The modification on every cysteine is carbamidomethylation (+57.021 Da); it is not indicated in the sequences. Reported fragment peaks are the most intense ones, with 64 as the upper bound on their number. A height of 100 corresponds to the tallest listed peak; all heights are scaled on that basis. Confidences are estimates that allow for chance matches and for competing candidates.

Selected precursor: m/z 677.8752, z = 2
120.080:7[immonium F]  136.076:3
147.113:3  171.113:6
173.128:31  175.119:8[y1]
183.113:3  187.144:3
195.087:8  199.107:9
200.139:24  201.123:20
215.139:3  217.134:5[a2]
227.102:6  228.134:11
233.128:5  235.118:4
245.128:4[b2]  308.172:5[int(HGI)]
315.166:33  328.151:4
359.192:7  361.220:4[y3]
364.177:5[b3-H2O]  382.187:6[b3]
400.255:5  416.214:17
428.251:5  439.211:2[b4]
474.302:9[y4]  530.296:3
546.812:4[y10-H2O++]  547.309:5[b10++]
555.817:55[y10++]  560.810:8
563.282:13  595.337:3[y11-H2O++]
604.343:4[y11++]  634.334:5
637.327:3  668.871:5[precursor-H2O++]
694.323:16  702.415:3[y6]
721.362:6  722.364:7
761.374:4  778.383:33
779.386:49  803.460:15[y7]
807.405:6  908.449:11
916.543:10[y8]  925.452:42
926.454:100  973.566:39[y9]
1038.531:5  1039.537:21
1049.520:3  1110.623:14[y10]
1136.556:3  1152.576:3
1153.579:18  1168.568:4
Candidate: FPHGITLDLVSR
Confidence: firm
Could also be: -
Molecular formula: C62H99N17O17
Calculated monoisotopic mass: 1353.7405 Da
Bonds covered: 10 of 11
Cleavage: one end was not made by the enzyme
Order taken from the database: L7-D8

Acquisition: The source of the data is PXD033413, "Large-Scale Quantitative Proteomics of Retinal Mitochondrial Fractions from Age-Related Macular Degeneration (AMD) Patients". Source species: Homo sapiens. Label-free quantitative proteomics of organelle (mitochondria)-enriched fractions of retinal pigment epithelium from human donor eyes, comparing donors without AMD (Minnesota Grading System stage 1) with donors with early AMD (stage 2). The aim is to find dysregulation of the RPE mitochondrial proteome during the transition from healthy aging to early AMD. Conditions of this sample: material: retinal pigment epithelium, organelle-enriched fraction; clinical group: early AMD (Minnesota Grading System stage 2). enzyme=trypsin. Instrument of acquisition: Orbitrap Fusion Lumos.